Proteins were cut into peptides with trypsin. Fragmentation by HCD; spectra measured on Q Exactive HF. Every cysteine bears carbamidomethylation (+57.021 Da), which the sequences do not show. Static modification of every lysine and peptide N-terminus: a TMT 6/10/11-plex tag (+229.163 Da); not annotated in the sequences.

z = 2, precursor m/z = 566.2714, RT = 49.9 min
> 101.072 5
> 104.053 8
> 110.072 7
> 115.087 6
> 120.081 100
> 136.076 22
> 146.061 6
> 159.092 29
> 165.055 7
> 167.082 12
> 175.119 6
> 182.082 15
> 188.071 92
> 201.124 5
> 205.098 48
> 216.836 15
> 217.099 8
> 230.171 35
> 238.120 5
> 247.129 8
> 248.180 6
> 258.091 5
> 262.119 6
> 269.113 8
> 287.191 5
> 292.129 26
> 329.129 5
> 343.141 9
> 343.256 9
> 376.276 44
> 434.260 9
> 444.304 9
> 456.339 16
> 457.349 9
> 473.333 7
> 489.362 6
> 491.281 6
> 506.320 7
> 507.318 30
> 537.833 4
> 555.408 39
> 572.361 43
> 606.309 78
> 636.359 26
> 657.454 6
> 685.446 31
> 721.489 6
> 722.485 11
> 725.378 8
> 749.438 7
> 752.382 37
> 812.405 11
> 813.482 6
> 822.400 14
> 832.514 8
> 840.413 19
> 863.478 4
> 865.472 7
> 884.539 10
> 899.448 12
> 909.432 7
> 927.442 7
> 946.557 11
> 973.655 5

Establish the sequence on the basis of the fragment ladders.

With m/z 566.2714 and charge 2+, the precursor has a neutral mass of 1130.528 Da.

From a start of one proton (1.007), the b ions read from the N-terminal end:
b1 287.191: +286.184 = G with the terminal +229.16
b2 434.260: +147.069 = F
b3 491.281: +57.021 = G
b4 606.309: +115.028 = D
b6 840.413: +234.104 = a gap that could be A + Y, or F + S, or H + P
b7 927.442: +87.029 = S
Last b -> MH+ - H2O (whole peptide): 186.08 = W

So far the sequence reads GFGD{234.104}SW, with masses in place of the unread parts.

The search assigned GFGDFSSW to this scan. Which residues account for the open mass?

The gap of 234.104 is FS, calculated 234.100.
Total: 1130.524 Da calculated, 1130.528 Da from the precursor.

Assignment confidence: 99%
Peak assignments:
* 120.081 = imm. F
* 159.092 = imm. W
* 205.098 = y1
* 230.171 = intact tag
* 287.191 = b1
* 292.129 = y2
* 434.260 = b2
* 491.281 = b3
* 606.309 = b4
* 822.400 = b6-H2O
* 840.413 = b6
* 899.448 = a7
* 909.432 = b7-H2O
* 927.442 = b7